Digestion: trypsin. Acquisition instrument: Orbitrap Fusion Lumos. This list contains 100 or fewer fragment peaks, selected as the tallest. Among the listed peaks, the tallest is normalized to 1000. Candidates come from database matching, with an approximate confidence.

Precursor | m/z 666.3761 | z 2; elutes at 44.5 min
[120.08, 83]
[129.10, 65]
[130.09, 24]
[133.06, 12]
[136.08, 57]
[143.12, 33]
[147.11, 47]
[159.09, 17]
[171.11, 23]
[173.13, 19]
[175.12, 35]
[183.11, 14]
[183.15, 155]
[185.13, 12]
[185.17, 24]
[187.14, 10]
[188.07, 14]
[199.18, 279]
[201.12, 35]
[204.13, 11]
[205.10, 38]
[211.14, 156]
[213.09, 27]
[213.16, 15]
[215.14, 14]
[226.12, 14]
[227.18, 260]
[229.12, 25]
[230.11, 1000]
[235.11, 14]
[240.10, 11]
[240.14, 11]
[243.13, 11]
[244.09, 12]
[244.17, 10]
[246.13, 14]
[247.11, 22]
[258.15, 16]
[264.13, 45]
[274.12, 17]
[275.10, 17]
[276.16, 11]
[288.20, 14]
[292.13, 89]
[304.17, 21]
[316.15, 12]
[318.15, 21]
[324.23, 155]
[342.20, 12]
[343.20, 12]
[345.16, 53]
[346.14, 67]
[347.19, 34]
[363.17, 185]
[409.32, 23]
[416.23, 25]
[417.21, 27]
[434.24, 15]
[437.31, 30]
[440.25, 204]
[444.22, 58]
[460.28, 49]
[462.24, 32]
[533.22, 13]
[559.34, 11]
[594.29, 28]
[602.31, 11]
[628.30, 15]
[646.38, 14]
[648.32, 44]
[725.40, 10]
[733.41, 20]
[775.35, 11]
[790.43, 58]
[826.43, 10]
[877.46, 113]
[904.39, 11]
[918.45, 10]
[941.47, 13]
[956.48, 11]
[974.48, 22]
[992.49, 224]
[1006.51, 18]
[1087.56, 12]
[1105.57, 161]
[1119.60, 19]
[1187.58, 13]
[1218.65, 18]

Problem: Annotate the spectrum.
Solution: y1 +K (147.11) | y2 +E (276.16) | y3 +A (347.19) | y4 +L (460.28) | y5 +V (559.34) | y6 +S (646.38) | y7 +S (733.41) | y8 +G (790.43) | y9 +S (877.46) | y10 +D (992.49) | y11 +I (1105.57) | y12 +L (1218.65) | b2 +LL (227.18) | y1-H2O (129.10) | y1-NH3 (130.09) | y2-H2O (258.15) | y10-H2O (974.48) | y11-H2O (1087.56) | a2 (199.18) | internal IDS (316.15) | internal LID (342.20)

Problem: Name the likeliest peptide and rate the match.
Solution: LLIDSGSSVLAEK (firm)

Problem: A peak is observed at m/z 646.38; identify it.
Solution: Ion y6 is the peak at m/z 646.38: the last 6 residues (SVLAEK), charge 1+.

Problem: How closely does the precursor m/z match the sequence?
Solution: The expected m/z is 666.3745, making the error +2.4 ppm.

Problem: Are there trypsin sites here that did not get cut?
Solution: It has none.

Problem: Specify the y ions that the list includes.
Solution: y1, y2, y3, y4, y5, y6, y7, y8, y9, y10, y11 and y12.